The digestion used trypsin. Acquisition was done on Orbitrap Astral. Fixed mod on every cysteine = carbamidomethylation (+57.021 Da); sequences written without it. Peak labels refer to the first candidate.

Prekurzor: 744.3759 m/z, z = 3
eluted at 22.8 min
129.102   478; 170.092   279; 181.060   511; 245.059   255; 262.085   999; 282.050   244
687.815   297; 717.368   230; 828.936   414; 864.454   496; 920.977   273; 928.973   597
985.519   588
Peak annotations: 828.936 is y16²⁺, 864.454 is y17²⁺, 928.973 is y18²⁺, 985.519 is y19²⁺, 262.085 is b2, 129.102 is y1-H2O, 245.059 is b2-NH3
Plausible peptides:
1. NM(+15.99)IEAGAAGVHFEDQLASVKK (confidence 60%)
2. something else (confidence 40%)
Measured neutral mass: 2230.106 Da